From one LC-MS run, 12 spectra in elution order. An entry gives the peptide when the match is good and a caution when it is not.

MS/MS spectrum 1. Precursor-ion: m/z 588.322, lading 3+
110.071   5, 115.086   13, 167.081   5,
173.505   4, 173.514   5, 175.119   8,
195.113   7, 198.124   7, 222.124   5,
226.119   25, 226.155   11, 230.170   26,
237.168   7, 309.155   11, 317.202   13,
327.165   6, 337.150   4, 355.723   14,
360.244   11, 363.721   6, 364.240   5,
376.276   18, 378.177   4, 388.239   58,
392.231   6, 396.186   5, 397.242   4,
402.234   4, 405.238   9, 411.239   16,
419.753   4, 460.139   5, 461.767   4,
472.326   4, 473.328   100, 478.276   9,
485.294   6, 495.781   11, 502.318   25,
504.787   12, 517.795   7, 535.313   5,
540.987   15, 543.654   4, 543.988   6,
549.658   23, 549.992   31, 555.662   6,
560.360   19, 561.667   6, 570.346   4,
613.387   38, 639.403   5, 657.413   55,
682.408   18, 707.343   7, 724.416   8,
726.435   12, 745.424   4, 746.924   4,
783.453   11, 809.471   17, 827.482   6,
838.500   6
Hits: no peptide assigned

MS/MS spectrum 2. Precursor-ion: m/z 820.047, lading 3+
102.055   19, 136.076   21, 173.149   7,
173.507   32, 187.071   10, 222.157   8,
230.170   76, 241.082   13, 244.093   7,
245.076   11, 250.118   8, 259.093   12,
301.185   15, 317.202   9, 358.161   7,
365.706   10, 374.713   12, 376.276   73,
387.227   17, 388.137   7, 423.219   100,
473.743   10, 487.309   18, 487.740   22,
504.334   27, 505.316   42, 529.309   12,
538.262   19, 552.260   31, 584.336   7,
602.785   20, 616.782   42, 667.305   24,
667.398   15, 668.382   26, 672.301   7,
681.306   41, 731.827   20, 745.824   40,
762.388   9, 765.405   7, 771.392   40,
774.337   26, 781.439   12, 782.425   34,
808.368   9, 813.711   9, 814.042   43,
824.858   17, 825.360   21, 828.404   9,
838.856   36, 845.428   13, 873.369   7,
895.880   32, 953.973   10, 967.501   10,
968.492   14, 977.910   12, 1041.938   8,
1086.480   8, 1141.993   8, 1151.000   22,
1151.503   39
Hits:
* (tmt)-SQREDEEEEEGENYQ(deam)K(tmt) [fairly high, 90%]
Matched intensity: 66%; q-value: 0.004; Protein match: Secretogranin-1 (CHGB, P05060); Order taken from the database: Q2-R3
Marked peaks:
  102.06 imm. E
  136.08 imm. Y
  187.07 internal-EG
  230.17 whole tag
  241.08 internal-EE-H2O
  244.09 internal-EN
  245.08 internal-ED
  259.09 internal-EE
  301.19 b3++
  317.20 b1
  365.71 b4++
  376.28 y1
  388.14 internal-EEE
  423.22 b5++
  487.31 y2-H2O
  487.74 b6++
  505.32 y2
  552.26 b7++
  584.34 b3-NH3
  616.78 b8++
  668.38 y3
  672.30 b9-H2O++
  681.31 b9++
  745.82 b10++
  765.41 y4-NH3
  774.34 b11++
  782.43 y4
  814.04 precursor-H2O+++
  828.40 b5-NH3
  838.86 b12++
  845.43 b5
  895.88 b13++
  968.49 y6
  1041.94 b15++
  1086.48 b7-NH3

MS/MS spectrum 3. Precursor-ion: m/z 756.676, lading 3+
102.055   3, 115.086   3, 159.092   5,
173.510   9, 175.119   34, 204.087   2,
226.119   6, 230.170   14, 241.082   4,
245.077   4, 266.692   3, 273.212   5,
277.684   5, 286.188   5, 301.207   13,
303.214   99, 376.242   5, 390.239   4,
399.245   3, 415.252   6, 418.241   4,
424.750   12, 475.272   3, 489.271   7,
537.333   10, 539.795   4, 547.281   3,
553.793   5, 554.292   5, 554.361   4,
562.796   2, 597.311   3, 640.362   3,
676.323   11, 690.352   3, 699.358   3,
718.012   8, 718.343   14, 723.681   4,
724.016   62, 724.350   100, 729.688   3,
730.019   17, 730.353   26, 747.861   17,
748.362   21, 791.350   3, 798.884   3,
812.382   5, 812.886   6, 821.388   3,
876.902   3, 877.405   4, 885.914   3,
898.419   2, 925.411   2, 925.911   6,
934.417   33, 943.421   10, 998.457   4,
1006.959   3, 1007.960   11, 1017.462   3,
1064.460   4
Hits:
* (tmt)-ATGSSDDRSAPSEGDEWDR as its M+1 isotope [very low, 30%]
Marked peaks:
  102.06 imm. E
  159.09 imm. W
  175.12 y1
  230.17 whole tag
  273.21 a1
  301.21 b1
  730.35 b6-H2O
  748.36 b6

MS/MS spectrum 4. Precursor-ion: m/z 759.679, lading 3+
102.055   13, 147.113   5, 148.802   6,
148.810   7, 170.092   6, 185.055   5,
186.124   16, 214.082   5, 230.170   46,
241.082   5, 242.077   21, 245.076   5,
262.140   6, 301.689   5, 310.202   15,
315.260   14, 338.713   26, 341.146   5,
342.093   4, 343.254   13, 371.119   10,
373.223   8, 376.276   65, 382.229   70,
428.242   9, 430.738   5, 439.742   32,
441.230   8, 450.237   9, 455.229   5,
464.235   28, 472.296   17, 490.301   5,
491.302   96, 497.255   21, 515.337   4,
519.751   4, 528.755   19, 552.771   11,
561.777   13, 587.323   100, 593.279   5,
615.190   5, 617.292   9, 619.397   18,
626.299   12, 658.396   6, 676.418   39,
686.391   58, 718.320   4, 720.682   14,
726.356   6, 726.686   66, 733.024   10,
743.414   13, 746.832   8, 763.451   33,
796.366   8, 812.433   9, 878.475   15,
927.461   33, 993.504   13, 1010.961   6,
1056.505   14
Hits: unidentified

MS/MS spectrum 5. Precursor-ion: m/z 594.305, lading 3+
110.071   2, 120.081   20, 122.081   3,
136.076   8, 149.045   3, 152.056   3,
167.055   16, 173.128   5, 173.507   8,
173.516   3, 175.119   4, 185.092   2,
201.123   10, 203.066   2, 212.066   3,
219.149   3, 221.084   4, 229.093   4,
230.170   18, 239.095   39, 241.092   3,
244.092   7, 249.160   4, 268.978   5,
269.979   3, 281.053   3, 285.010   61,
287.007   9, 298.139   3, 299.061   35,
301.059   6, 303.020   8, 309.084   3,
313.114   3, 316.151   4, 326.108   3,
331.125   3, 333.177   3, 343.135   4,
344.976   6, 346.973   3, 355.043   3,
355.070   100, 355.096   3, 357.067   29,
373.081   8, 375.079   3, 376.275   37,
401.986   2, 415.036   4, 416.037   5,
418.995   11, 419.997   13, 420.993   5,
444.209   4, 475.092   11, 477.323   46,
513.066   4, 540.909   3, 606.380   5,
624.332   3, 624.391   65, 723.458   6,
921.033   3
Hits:
* LSDQSANNNNVFTK(tmt) [high, 99%]
Matched intensity: 33%; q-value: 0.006; Protein match: Tax1-binding protein 1 (TAX1BP1, Q86VP1); Order taken from the database: L1-S2, S5-N10
Marked peaks:
  120.08 imm. F
  173.13 a2
  201.12 b2
  230.17 whole tag
  298.14 b3-H2O
  313.11 internal-SDQ-H2O
  316.15 b3
  331.13 internal-SDQ
  343.14 internal-NNN
  376.28 y1
  444.21 b4
  477.32 y2
  606.38 y3-H2O
  624.39 y3
  723.46 y4

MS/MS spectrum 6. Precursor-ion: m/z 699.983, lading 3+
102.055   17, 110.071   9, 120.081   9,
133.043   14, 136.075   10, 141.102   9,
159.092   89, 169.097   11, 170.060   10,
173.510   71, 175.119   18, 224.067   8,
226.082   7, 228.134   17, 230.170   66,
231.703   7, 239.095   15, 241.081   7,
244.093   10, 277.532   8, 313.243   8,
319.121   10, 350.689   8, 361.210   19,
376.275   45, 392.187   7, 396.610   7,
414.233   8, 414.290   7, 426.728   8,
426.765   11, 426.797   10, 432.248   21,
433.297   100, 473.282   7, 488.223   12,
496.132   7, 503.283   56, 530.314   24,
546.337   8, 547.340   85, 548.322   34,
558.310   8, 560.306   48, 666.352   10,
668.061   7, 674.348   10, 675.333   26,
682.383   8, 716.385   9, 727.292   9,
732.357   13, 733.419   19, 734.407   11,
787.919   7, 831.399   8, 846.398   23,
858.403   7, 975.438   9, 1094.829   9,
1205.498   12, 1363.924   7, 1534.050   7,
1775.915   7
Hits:
* (tmt)-MAAGN(deam)GNEDDC(cam)WNGK(tmt) [high, 98%]
Matched intensity: 60%; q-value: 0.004; Protein match: Glypican-4 (GPC4, O75487); Order taken from the database: none
Marked peaks:
  102.06 imm. E
  133.04 imm. C(cam)
  159.09 imm. W
  226.08 internal-NE-H2O
  230.17 whole tag
  244.09 internal-NE
  361.21 b1
  376.28 y1
  414.23 b2-H2O
  432.25 b2
  433.30 y2
  503.28 b3
  530.31 y3-NH3
  547.34 y3
  560.31 b4
  675.33 b5
  732.36 b6
  733.42 y4
  846.40 b7
  975.44 b8
  1205.50 b10

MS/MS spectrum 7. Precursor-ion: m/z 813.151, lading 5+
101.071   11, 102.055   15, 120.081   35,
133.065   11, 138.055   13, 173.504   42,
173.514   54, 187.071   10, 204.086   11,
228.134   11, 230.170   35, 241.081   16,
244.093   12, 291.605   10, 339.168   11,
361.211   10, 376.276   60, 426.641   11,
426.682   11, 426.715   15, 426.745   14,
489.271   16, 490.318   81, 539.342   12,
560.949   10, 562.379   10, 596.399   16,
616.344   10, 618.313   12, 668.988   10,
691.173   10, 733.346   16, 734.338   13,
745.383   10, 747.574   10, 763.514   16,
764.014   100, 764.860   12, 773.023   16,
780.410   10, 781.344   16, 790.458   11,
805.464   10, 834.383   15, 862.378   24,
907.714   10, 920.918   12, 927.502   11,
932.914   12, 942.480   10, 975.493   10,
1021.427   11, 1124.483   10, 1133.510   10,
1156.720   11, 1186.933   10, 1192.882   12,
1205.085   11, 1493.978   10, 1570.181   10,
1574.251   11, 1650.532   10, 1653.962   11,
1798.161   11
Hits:
* (tmt)-MQEDEFDQGNQEQEDNSNAEMEEENASNVNK(tmt) as its M+1 isotope [medium, 80%]
Marked peaks:
  101.07 imm. Q
  102.06 imm. E
  120.08 imm. F
  230.17 whole tag
  361.21 b1
  376.28 y1
  489.27 b2
  490.32 y2
  618.31 b3
  733.35 b4
  790.46 y5
  834.38 a5
  862.38 b5
  1124.48 b7

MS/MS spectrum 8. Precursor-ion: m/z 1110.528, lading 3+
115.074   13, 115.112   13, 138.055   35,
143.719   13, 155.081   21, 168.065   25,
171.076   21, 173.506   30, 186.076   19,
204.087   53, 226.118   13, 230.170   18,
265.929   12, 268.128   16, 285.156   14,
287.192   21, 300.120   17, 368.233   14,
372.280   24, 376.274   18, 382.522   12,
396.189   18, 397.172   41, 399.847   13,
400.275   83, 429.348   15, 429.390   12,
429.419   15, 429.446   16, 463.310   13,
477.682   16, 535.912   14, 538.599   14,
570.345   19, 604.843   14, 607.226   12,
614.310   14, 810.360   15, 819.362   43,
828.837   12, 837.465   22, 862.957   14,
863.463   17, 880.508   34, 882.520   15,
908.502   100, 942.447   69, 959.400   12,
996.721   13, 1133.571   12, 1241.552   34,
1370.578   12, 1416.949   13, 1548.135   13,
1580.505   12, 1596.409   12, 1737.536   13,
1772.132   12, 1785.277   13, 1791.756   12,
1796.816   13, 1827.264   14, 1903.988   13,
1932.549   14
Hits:
* (tmt)-GLP(ox)GP(ox)PGAP(ox)GPQGFQGPP(ox)GEP(ox)GEP(ox)GASGPMGPR [very low, 20%]
* (tmt)-GLP(ox)GPP(ox)GAP(ox)GPQGFQGP(ox)PGEP(ox)GEP(ox)GASGPMGPR [very low, 20%]
Localization is not certain.
Marked peaks (first sequence):
  226.12 internal-PGA
  230.17 whole tag
  268.13 internal-GP(ox)P
  287.19 b1
  300.12 internal-P(ox)GE
  372.28 a2
  396.19 internal-P(ox)GPQ
  397.17 internal-PP(ox)GE
  400.28 b2
  570.35 b4
  614.31 y6
  810.36 y17-H2O++
  819.36 y17++
  837.47 b7
  880.51 a8
  908.50 b8
  942.45 y10
  1241.55 y13
  1370.58 y14

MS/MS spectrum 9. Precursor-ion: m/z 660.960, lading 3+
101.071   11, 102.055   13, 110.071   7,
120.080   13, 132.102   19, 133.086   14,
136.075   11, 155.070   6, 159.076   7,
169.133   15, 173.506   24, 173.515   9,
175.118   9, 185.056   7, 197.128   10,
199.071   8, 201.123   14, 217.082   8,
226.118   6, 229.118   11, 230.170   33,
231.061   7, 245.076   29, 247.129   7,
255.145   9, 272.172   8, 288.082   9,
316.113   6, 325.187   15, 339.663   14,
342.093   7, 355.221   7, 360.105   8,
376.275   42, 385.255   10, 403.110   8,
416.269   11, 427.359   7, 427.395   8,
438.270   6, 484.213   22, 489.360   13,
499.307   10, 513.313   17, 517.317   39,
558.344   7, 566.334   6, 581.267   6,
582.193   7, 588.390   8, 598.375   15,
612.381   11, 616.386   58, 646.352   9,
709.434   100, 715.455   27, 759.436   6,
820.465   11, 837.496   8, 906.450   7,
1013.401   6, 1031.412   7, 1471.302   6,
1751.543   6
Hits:
* (tmt)-SVTVVEDDEDEDGDDL [fairly high, 90%]
Matched intensity: 32%; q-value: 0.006; Protein match: Prelamin-A/C (LMNA, P02545); Order taken from the database: S1-V2, E6-D14
Marked peaks:
  102.06 imm. E
  132.10 y1
  229.12 y2-H2O
  230.17 whole tag
  247.13 y2
  288.08 internal-DGD
  342.09 internal-EDD-H2O
  360.11 internal-EDD
  403.11 internal-DGDD
  416.27 b2
  499.31 b3-H2O
  517.32 b3
  588.39 a4
  598.38 b4-H2O
  616.39 b4
  715.46 b5

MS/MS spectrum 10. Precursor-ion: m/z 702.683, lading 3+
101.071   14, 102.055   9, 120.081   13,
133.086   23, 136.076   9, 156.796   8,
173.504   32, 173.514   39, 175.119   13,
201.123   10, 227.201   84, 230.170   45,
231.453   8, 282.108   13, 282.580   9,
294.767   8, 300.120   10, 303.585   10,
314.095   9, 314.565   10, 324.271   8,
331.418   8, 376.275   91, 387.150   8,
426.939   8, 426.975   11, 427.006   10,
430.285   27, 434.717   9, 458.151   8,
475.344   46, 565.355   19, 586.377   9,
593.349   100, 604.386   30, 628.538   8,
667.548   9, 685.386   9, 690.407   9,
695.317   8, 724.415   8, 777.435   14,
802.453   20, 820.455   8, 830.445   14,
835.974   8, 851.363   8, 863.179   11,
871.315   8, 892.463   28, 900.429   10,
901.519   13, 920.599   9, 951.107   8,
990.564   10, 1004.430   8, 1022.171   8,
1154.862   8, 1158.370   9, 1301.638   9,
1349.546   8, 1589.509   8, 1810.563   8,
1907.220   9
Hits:
* (tmt)-SLYPSDSQVS(ph)EEVK(tmt) [high, 98%]
Matched intensity: 49%; Protein match: Secretogranin-1 (CHGB, P05060); Order taken from the database: S1-L2, S7-V9, S10-E11
Marked peaks:
  101.07 imm. Q
  102.06 imm. E
  136.08 imm. Y
  230.17 whole tag
  282.11 internal-PSD-H2O
  300.12 internal-PSD
  376.28 y1
  387.15 internal-PSDS
  430.29 b2
  475.34 y2
  565.36 a3
  586.38 y3-H2O
  593.35 b3
  604.39 y3
  690.41 b4
  777.44 b5
  802.45 y5-H3PO4
  892.46 b6
  900.43 y5
  901.52 y6-H3PO4

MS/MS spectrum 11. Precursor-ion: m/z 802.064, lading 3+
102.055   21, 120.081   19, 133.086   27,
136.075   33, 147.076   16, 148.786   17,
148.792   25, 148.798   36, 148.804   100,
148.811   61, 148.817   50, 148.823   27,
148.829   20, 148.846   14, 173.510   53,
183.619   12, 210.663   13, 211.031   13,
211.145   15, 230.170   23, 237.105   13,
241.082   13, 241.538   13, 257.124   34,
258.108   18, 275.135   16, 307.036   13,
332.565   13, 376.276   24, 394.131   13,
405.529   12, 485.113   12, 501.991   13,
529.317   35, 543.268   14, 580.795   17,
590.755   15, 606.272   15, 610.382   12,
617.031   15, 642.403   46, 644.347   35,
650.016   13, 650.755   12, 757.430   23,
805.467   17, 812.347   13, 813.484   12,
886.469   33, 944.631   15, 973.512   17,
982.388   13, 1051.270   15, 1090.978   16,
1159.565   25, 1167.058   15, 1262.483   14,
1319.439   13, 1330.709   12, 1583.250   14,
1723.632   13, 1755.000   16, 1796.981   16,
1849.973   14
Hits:
* (tmt)-VAEDLESEGLMAEEVQAVQQ [fairly high, 90%]
Matched intensity: 22%; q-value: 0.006; Protein match: Spectrin alpha chain, non-erythrocytic 1 (SPTAN1, Q13813); Order taken from the database: V1-E3, E8-G9, L10-V18
Marked peaks:
  102.06 imm. E
  147.08 y1
  230.17 whole tag
  257.12 y2-H2O
  258.11 y2-NH3
  275.14 y2
  529.32 b3
  644.35 b4
  757.43 b5
  886.47 b6
  973.51 b7
  1159.57 b9

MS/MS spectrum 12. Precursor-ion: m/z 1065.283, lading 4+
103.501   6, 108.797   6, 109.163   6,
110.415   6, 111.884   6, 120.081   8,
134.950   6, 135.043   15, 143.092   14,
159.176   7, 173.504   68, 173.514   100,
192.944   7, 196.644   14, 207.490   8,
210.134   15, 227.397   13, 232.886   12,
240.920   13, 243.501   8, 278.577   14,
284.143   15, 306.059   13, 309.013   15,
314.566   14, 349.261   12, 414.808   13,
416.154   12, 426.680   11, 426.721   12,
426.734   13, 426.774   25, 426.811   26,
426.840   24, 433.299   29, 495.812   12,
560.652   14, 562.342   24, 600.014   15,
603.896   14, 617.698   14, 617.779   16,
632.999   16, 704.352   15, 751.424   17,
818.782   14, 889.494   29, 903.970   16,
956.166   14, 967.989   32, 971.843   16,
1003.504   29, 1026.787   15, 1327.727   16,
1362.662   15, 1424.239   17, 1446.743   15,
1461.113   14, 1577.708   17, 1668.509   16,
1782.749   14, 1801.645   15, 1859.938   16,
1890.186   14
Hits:
* (tmt)-GPLPGVEFVLEHDGEEAPQQFSEDGDFVINNVEGK(tmt) as its M+1 isotope [low, 60%]
Marked peaks:
  120.08 imm. F
  433.30 y2
  562.34 y3
  889.49 y6
  967.99 b16++
  1003.50 b17++

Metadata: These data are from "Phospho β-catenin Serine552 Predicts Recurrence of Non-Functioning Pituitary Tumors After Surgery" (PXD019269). The sample analysed here came from Homo sapiens. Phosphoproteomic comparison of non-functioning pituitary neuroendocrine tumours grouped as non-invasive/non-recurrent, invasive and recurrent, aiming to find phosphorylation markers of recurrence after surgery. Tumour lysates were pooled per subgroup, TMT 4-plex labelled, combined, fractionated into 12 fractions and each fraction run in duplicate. The sample: material: pituitary tumour tissue; clinical group: non-functioning pituitary tumour; extract: TiO2 phosphopeptide enrichment; tmt channels: non-invasive/non-recurrent (126), invasive (127, 129), recurrent (130); fraction: bRPLC fraction 2. Protein cleavage by trypsin. MS instrument: LTQ Orbitrap | fragmentation: HCD.